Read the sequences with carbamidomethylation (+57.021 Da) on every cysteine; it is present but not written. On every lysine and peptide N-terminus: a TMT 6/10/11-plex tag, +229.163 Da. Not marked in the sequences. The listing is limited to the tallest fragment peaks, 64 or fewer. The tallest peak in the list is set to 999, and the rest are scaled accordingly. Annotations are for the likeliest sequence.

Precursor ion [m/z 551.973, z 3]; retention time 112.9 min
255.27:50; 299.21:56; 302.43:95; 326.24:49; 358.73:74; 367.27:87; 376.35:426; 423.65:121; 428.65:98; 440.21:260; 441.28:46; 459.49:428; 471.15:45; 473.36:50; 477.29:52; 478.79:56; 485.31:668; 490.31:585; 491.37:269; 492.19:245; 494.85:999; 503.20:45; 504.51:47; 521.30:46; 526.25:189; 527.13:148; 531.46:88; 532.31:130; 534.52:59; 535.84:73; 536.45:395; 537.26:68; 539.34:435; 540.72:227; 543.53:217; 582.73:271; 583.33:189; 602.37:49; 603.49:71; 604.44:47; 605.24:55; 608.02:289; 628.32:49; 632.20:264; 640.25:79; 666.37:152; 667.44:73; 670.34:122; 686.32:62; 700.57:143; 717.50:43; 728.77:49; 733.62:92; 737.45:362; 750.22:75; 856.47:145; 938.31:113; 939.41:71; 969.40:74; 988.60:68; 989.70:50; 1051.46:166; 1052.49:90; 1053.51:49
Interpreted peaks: 255.27 is y2; 326.24 is y3; 376.35 is a2; 440.21 is y4; 441.28 is y4 isotope; 459.49 is b7++; 485.31 is b3-H2O; 494.85 is b8++; 503.20 is b3; 602.37 is b4; 608.02 is b10++; 666.37 is y6; 667.44 is y6 isotope; 700.57 is b12++; 717.50 is b5; 737.45 is y7; 988.60 is b8; 989.70 is b8 isotope
Shortlist:
  SSVVDEAALINAVH (prob. 99%)
Molecular formula: C69[13C]4H121N18[15N]O24
Matched intensity: 41%
Cleavages seen: 8 of 13
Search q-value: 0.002
Taxon: Paratrimastix pyriformis
Measured neutral mass: 1652.897 Da
Specificity: one end was not made by the enzyme
Order not fixed by the main ion series: S1-V3, E6-A7, V13-H14

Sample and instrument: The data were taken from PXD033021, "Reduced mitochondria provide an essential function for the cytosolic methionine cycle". The biological source of the sample is Paratrimastix pyriformis. Conditions of this sample: material: cells; tmt channels: differential centrifugation subcellular fractions (LOPIT). Proteins were proteolysed with trypsin. Fragmentation: CID; instrument: Orbitrap Fusion. Fragments were measured at unit resolution, so match them within 0.5 m/z.